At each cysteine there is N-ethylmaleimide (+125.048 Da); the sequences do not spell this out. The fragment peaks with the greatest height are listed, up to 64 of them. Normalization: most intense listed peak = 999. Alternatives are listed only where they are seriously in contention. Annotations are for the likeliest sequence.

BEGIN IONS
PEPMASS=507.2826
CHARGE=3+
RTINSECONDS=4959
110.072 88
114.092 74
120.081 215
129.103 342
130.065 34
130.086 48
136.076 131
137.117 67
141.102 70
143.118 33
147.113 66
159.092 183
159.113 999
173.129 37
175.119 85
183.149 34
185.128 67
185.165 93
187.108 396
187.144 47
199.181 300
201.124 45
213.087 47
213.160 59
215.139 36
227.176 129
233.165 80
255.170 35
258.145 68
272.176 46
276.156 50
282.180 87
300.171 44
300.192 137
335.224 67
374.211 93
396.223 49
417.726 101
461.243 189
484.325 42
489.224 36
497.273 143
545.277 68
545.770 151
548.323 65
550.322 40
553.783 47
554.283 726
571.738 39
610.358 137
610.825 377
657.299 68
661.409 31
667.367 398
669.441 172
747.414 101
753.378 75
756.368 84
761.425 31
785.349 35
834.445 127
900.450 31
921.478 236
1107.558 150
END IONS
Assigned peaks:
| m/z | ion |
|---|---|
| 185.128 | y1 +R[Label:13C(6)15N(4)] |
| 282.180 | y2 +P |
| 396.223 | y3 +N |
| 497.273 | y4 +T |
| 610.358 | y5 +L |
| 747.414 | y6 +H |
| 374.211 | y6++ |
| 834.445 | y7 +S |
| 417.726 | y7++ |
| 921.478 | y8 +S |
| 461.243 | y8++ |
| 1107.558 | y9 +W |
| 554.283 | y9++ |
| 610.825 | y10++ +I |
| 667.367 | y11++ +I |
| 187.108 | b2 +SV |
| 300.192 | b3 +I |
| 545.277 | y9-H2O++ |
| 545.770 | y9-NH3++ |
| 159.113 | a2 |
| 185.165 | internal VI-CO |
| 187.144 | internal LT-CO |
| 199.181 | internal II-CO |
| 213.160 | internal VI |
| 215.139 | internal LT |
| 227.176 | internal II |
| 272.176 | internal IW-CO |
| 300.171 | internal IW |
| 110.072 | Imm-H |
| 159.092 | Imm-W |
Peptide: SVIIWSSHLTNPR[Label:13C(6)15N(4)] [secure, 99%]
Mods: a heavy SILAC label on R13
Formula: C62[13C]6H108N16[15N]4O19
Matched intensity: 70%
Cleavages seen: 11 of 12
Protein match: beta-N-acetylhexosaminidase (Hexo2, Q9W3C4)
Residues: 459-471
Taxon: Drosophila melanogaster
Neutral mass: 1518.826 Da
Stretches of unproven order: S1-V2

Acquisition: Organism(s): Drosophila melanogaster. Experimental condition: strain: S2R+; material: cells; silac mix: Hakai knockdown (heavy) vs lacZ control knockdown (light), forward. For digestion, trypsin was used. The peptide ions were fragmented by HCD; the mass spectrometer was Q Exactive Plus.